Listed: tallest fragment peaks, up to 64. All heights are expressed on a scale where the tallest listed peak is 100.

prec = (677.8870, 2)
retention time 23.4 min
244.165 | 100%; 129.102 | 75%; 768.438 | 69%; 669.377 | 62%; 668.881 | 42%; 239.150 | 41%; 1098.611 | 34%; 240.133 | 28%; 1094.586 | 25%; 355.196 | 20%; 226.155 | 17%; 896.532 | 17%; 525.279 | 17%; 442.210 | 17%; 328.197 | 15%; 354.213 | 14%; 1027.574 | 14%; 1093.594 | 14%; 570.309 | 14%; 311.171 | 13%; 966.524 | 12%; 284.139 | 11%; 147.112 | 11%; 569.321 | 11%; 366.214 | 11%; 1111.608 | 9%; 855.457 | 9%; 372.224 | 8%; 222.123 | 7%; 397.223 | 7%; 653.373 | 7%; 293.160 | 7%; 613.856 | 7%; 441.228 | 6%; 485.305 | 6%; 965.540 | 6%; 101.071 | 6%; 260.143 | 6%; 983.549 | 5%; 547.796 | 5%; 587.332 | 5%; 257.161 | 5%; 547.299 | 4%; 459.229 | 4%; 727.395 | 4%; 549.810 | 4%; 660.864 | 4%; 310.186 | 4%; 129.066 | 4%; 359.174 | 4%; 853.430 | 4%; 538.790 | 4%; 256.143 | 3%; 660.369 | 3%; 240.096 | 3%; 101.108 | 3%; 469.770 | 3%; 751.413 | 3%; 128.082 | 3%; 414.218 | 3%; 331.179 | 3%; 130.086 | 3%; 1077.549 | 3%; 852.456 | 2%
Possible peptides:
- QKAMKPWIQPK - firm, 99%
PTMs: none
Elemental formula: C63H103N17O14S
Share of listed intensity explained: 91%
Backbone bonds with an ion: 9 of 10
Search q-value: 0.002
Organism: Bos taurus
Precursor neutral mass: 1353.759 Da
Cleavage: one end was not made by the enzyme
Residues whose order the peaks leave open: P6-W7
Peak annotations:
244.165: y(2)
129.102: y(1)-H2O
768.438: y(6)
669.377: precursor-NH3²⁺
668.881: precursor-H2O²⁺
239.150: b(2)-H2O
1098.611: y(9)
240.133: b(2)-NH3
1094.586: b(9)-NH3
355.196: y(3)-NH3
226.155: y(2)-H2O
896.532: y(7)
525.279: PWIQ internal
442.210: b(4)-NH3
328.197: b(3)
354.213: y(3)-H2O
1027.574: y(8)
1093.594: b(9)-H2O
570.309: b(5)-NH3
311.171: b(3)-NH3
966.524: b(8)-NH3
284.139: PW internal
147.112: y(1)
569.321: b(5)-H2O
1111.608: b(9)
372.224: y(3)
397.223: PWI internal
613.856: y(10)²⁺
441.228: b(4)-H2O
485.305: y(4)
965.540: b(8)-H2O
101.071: a(1)
260.143: MK internal
983.549: b(8)
547.796: b(9)-NH3²⁺
587.332: b(5)
257.161: b(2)
547.299: b(9)-H2O²⁺
549.810: y(9)²⁺
310.186: b(3)-H2O
853.430: b(7)-NH3
256.143: PW-CO internal
101.108: imm K
751.413: y(6)-NH3
331.179: KAM internal
130.086: y(1)-NH3
852.456: b(7)-H2O

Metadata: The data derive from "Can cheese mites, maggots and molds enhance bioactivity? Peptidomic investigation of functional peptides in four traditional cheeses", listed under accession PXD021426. Species in the dataset: Bos taurus and Ovis aries. The study profiles naturally occurring peptides in four traditional cheeses (two hard, two soft) to identify known bioactive sequences and compare proteolysis between the rind and the interior of each cheese. The rind and interior of each cheese were extracted separately in duplicate and analysed by peptidomics. The peptides result from digestion with trypsin. The instrument was Q Exactive.